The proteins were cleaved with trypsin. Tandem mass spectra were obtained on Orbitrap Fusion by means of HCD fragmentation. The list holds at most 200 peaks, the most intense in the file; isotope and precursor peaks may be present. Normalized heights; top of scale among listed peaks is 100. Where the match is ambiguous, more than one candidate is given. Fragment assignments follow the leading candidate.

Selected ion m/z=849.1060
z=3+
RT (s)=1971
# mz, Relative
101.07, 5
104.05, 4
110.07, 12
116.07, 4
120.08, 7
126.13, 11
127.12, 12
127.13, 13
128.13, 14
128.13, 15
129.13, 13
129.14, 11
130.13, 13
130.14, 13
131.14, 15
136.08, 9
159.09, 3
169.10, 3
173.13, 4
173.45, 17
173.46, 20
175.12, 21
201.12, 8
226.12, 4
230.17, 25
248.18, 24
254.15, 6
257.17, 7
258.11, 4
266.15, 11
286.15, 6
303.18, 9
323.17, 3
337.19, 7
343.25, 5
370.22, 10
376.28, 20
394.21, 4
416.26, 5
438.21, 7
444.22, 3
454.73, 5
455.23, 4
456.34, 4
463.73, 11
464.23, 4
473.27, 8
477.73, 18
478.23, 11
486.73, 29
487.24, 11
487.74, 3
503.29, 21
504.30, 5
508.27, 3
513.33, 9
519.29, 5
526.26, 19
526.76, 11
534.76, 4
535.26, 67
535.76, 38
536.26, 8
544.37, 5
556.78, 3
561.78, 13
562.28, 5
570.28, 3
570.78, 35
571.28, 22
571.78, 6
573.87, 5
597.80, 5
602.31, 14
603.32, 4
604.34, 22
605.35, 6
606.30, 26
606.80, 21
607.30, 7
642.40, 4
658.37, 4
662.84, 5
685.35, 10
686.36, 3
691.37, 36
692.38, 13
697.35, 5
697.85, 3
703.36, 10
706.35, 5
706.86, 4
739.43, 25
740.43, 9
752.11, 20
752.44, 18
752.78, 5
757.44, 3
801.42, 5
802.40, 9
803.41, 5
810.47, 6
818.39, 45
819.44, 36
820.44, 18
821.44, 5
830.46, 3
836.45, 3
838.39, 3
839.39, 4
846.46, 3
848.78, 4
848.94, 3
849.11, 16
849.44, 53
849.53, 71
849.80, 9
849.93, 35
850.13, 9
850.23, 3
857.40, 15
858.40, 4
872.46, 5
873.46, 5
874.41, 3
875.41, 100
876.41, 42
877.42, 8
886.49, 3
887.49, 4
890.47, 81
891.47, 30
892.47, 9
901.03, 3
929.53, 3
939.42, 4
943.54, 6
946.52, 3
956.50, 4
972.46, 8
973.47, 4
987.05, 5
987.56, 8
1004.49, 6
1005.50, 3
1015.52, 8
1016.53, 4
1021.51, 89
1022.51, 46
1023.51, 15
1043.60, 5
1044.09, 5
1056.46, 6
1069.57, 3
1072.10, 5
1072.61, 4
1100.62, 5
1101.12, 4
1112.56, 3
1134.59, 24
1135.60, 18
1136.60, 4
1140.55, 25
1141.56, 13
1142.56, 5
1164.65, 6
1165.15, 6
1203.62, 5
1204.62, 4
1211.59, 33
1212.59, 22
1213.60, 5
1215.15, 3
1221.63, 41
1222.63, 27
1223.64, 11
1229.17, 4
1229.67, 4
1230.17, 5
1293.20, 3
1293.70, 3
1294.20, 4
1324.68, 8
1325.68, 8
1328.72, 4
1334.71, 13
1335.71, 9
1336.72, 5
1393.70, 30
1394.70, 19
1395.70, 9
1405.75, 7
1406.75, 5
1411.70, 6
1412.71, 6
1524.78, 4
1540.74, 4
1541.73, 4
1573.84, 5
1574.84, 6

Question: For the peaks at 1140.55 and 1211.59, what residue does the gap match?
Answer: The residue mass of alanine (A) is 71.04, which matches the gap of 71.04.

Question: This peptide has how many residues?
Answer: 22 residues long.

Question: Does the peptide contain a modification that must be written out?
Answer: Yes. The peptide carries the following: a TMT 6/10/11-plex tag on the N-terminus.

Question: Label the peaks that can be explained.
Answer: 101.07 -> imm Q, 104.05 -> imm M, 126.13 -> reporter ion, 127.12 -> reporter ion, 127.13 -> reporter ion, 128.13 -> reporter ion, 128.13 -> reporter ion, 129.13 -> reporter ion, 129.14 -> reporter ion, 130.13 -> reporter ion, 130.14 -> reporter ion, 131.14 -> reporter ion, 159.09 -> imm W, 169.10 -> int(PA), 173.13 -> int(LS-CO), 175.12 -> y1+, 201.12 -> int(LS), 230.17 -> whole tag, 266.15 -> int(PPA), 286.15 -> y2-NH3+, 303.18 -> y2+, 323.17 -> int(GPPA), 337.19 -> y6-H2O++, 416.26 -> y3+, 473.27 -> b2+, 503.29 -> y4+, 504.30 -> y4+ iso1, 602.31 -> b3+, 603.32 -> b3+ iso1, 604.34 -> y5+, 605.35 -> y5+ iso1, 685.35 -> b4-H2O+, 686.36 -> b4-H2O+ iso1, 691.37 -> y6+, 692.38 -> y6+ iso1, 703.36 -> b4+, 801.42 -> y7-H2O+, 802.40 -> y7-NH3+, 803.41 -> y7-NH3+ iso1, 818.39 -> b5+, 857.40 -> b6-H2O+, 858.40 -> b6-H2O+ iso1, 872.46 -> y8-H2O+, 875.41 -> b6+, 876.41 -> b6+ iso1, 877.42 -> b6+ iso2, 890.47 -> y8+, 891.47 -> y8+ iso1, 892.47 -> y8+ iso2, 972.46 -> b7+, 973.47 -> b7+ iso1, 1004.49 -> y9-NH3+, 1005.50 -> y9-NH3+ iso1, 1021.51 -> y9+, 1022.51 -> y9+ iso1, 1023.51 -> y9+ iso2, 1112.56 -> a9+, 1134.59 -> y10+, 1135.60 -> y10+ iso1, 1136.60 -> y10+ iso2, 1140.55 -> b9+, 1141.56 -> b9+ iso1, 1142.56 -> b9+ iso2, 1203.62 -> y11-H2O+, 1204.62 -> y11-H2O+ iso1, 1211.59 -> b10+, 1212.59 -> b10+ iso1, 1213.60 -> b10+ iso2, 1221.63 -> y11+, 1222.63 -> y11+ iso1, 1223.64 -> y11+ iso2, 1324.68 -> b11+, 1325.68 -> b11+ iso1, 1334.71 -> y12+, 1335.71 -> y12+ iso1, 1336.72 -> y12+ iso2, 1393.70 -> b12-H2O+, 1394.70 -> b12-H2O+ iso1, 1395.70 -> b12-H2O+ iso2, 1405.75 -> y13+, 1406.75 -> y13+ iso1, 1411.70 -> b12+, 1412.71 -> b12+ iso1, 1524.78 -> b13+, 1573.84 -> y15+, 1574.84 -> y15+ iso1

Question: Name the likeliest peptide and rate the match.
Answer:
  [TMT6plex]-GWETDGPPAALSIMAQSTSIQR [0.99]

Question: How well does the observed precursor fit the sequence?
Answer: Calculation gives m/z 849.1021, hence an error of +4.6 ppm.

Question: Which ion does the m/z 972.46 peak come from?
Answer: The signal at m/z 972.46 corresponds to b7+, namely the first 7 residues (GWETDGP), charge 1+.